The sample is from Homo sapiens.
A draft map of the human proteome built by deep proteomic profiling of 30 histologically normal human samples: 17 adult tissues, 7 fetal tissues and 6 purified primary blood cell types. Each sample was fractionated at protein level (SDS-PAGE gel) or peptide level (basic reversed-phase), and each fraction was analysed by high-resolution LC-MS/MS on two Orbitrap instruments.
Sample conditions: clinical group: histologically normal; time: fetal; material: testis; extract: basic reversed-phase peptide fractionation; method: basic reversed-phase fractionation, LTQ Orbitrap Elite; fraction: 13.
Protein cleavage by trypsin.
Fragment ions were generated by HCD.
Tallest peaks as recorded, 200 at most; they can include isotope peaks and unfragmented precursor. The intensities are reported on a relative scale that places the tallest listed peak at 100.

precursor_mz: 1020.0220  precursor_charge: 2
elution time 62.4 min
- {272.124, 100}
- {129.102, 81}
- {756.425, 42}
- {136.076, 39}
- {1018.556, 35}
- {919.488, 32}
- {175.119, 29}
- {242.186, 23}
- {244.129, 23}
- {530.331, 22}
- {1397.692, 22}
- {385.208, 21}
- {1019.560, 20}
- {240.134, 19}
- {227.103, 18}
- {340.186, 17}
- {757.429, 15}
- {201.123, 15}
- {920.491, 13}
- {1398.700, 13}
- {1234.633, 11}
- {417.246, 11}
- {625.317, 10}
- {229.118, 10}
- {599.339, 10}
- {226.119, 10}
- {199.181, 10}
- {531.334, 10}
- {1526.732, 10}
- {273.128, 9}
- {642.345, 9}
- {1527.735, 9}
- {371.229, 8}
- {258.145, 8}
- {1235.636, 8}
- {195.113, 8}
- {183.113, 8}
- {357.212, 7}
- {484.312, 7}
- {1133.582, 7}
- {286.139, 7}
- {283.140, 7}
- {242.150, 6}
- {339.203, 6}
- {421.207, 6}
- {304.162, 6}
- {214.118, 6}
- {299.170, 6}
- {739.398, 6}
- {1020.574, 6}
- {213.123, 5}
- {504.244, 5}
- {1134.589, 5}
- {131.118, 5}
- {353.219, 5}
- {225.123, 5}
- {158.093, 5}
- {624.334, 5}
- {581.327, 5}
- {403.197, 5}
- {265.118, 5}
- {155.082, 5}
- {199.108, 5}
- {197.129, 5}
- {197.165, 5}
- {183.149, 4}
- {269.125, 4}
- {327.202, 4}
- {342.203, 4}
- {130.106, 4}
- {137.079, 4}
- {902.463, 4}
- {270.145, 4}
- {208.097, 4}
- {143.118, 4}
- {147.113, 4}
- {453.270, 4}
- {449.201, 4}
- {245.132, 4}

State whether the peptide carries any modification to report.
Yes, the peptide is modified: carbamylation on the N-terminus.

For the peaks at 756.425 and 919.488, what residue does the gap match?
Observed 163.063, residue mass 163.063, matched to tyrosine (Y).

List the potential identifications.
(carb)-DIIKEYTDVYPEIIER
Certainty: 99%

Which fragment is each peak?
* 175.119 = y1
* 304.162 = y2
* 417.246 = y3
* 530.331 = y4
* 756.425 = y6
* 919.488 = y7
* 1133.582 = y9
* 1234.633 = y10
* 1397.692 = y11
* 1526.732 = y12
* 272.124 = b2
* 385.208 = b3
* 642.345 = b5
* 158.093 = y1-NH3
* 739.398 = y6-NH3
* 902.463 = y7-NH3
* 624.334 = b5-H2O
* 625.317 = b5-NH3
* 244.129 = a2
* 357.212 = a3
* 199.108 = int(PE-CO)
* 227.103 = int(PE)
* 240.134 = int(KE-H2O)
* 242.186 = int(IK)
* 258.145 = int(KE)
* 265.118 = int(YT)
* 340.186 = int(PEI)
* 353.219 = int(IKE-H2O)
* 371.229 = int(IKE)
* 403.197 = int(KEY-H2O)
* 421.207 = int(KEY)
* 453.270 = int(PEII)
* 484.312 = int(IIKE)
* 136.076 = imm Y
* 137.079 = imm Y isotope
* 245.132 = a2 isotope
* 273.128 = b2 isotope
* 531.334 = y4 isotope
* 757.429 = y6 isotope
* 920.491 = y7 isotope
* 1134.589 = y9 isotope
* 1235.636 = y10 isotope
* 1398.700 = y11 isotope
* 1527.735 = y12 isotope

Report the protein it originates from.
Melanoma-associated antigen D2 (MAGED2, Q9UNF1), residues 308 to 323.